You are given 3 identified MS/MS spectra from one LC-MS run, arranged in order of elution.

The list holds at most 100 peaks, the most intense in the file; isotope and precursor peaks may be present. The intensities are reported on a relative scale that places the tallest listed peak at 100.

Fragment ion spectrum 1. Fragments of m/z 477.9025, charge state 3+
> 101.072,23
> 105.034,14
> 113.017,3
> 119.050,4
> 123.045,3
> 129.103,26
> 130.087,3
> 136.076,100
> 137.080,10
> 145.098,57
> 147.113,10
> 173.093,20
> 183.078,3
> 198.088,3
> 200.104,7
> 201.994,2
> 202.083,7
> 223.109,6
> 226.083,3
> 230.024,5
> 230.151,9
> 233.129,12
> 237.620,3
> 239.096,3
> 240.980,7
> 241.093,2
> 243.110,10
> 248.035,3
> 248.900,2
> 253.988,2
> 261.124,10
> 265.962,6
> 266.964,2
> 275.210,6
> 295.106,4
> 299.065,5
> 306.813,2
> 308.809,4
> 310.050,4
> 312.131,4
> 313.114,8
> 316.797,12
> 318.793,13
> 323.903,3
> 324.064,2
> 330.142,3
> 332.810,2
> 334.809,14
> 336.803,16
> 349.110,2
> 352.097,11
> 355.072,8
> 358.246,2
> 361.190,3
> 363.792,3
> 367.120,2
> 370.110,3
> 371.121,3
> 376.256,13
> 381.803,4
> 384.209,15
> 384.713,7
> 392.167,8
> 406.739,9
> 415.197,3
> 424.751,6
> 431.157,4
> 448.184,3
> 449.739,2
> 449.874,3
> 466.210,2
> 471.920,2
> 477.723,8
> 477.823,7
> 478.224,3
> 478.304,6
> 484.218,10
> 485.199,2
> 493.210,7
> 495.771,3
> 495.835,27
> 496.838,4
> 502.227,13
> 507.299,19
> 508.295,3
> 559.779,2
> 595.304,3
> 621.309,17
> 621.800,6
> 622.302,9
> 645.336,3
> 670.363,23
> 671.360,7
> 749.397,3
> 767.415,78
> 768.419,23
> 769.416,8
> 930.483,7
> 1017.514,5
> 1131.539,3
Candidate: TAQNSYPYMTKK, firm
PTMs: none | Monoisotopic mass: 1430.6864 Da | Precursor error: -0.5 ppm | Intensity explained: 66%
Marked peaks: [(101.072, "Imm-Q"), (129.103, "y1-H2O+"), (130.087, "y1-NH3+"), (136.076, "Imm-Y"), (137.080, "Imm-Y iso1"), (145.098, "a2+"), (147.113, "y1+"), (173.093, "b2+"), (200.104, "int(AQ)"), (202.083, "int(NS)"), (230.151, "int(TK)"), (233.129, "int(YP-CO)"), (243.110, "int(QN)"), (261.124, "int(YP)"), (275.210, "y2+"), (312.131, "int(QNS-H2O)"), (330.142, "int(QNS)"), (358.246, "y3-H2O+"), (361.190, "int(MTK)"), (376.256, "y3+"), (384.209, "y6++"), (384.713, "y6++ iso1"), (392.167, "int(PYM)"), (415.197, "b4+"), (484.218, "b5-H2O+"), (485.199, "b5-NH3+"), (493.210, "int(QNSY)"), (502.227, "b5+"), (507.299, "y4+"), (621.309, "y10-H2O++"), (621.800, "y10-NH3++"), (670.363, "y5+"), (671.360, "y5+ iso1"), (749.397, "y6-H2O+"), (767.415, "y6+"), (768.419, "y6+ iso1"), (769.416, "y6+ iso2"), (930.483, "y7+"), (1017.514, "y8+")]

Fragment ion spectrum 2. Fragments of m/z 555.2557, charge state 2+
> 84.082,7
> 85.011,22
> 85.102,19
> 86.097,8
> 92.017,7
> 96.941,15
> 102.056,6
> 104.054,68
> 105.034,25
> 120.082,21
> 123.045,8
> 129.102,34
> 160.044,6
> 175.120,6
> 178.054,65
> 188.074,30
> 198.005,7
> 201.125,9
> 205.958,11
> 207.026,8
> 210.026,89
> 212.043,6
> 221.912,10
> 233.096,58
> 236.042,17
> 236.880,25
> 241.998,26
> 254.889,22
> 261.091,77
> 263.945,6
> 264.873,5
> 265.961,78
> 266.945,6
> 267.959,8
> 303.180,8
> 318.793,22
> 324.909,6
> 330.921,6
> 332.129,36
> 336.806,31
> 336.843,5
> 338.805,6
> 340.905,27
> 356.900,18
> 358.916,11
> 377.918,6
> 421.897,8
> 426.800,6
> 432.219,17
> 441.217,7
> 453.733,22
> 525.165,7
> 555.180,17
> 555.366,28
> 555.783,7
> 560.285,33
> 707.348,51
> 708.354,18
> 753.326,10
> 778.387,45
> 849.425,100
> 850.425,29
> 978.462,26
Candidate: MEAAFQEQR, firm
PTMs: none | Monoisotopic mass: 1108.4971 Da | Precursor error: -0.3 ppm | Intensity explained: 42%
Marked peaks: [(102.056, "Imm-E"), (104.054, "Imm-M"), (120.082, "Imm-F"), (175.120, "y1+"), (233.096, "a2+"), (261.091, "b2+"), (303.180, "y2+"), (332.129, "b3+"), (432.219, "y3+"), (560.285, "y4+"), (707.348, "y5+"), (708.354, "y5+ iso1"), (778.387, "y6+"), (849.425, "y7+"), (850.425, "y7+ iso1"), (978.462, "y8+")]

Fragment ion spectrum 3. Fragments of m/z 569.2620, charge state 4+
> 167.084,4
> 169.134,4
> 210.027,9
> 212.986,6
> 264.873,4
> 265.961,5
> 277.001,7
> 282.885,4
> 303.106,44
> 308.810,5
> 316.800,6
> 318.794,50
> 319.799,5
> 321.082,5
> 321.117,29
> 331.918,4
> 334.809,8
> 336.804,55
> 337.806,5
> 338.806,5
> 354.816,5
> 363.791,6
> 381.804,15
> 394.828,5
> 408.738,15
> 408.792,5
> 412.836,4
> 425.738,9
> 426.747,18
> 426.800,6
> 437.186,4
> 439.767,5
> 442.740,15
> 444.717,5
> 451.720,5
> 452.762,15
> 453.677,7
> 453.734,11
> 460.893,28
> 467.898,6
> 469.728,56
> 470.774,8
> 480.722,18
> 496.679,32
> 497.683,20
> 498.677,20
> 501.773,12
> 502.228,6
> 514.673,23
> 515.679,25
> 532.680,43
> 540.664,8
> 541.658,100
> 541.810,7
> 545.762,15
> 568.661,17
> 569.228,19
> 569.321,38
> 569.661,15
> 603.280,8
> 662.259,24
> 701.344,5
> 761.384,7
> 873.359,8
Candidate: TRDEC(cam)PNPVC(cam)GAGVFMAQHK, good
PTMs: carbamidomethylation on C5 and carbamidomethylation on C10 | Monoisotopic mass: 2273.0140 Da | Precursor error: +2.2 ppm | Intensity explained: 7%
Marked peaks: [(437.186, "b7++"), (467.898, "y13+++"), (502.228, "b4+"), (603.280, "y11++"), (662.259, "b5+"), (701.344, "y13++"), (761.384, "y6+"), (873.359, "b7+")]

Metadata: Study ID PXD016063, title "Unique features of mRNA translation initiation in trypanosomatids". The study covers Leishmania tarentolae and Trypanosoma cruzi strain CL Brener. Proteins precipitated with ammonium acetate in methanol, trypsin digested, analysed by nanoLC-MS/MS on a Q Exactive Plus with EASY-nLC 1000. The digesting enzyme was trypsin.